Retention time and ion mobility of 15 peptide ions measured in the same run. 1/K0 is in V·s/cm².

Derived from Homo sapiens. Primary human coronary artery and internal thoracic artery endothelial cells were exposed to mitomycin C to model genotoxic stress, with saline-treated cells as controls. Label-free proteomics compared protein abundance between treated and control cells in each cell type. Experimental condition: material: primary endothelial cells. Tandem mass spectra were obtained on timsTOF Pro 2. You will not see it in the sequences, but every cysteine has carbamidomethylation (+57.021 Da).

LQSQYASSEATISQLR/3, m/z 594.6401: 26.9 min, 1/K0 0.907
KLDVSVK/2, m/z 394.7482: 10.8 min, 1/K0 0.792
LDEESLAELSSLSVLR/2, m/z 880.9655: 57.4 min, 1/K0 1.109
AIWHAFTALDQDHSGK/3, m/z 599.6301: 33.1 min, 1/K0 0.884
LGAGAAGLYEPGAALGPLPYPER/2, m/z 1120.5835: 51.8 min, 1/K0 1.256
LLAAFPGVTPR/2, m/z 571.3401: 41.1 min, 1/K0 0.928
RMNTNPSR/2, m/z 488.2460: 5.3 min, 1/K0 0.809
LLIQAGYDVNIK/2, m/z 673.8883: 39.6 min, 1/K0 0.975
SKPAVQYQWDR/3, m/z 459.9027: 16.3 min, 1/K0 0.750
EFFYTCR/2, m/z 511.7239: 23.8 min, 1/K0 0.869
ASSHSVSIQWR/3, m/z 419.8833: 18.7 min, 1/K0 0.766
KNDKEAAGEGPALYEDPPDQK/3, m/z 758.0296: 14.6 min, 1/K0 0.894
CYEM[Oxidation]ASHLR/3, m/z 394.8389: 8.0 min, 1/K0 0.733
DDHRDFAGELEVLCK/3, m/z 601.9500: 35.6 min, 1/K0 0.832
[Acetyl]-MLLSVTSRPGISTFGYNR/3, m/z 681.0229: 56.7 min, 1/K0 0.974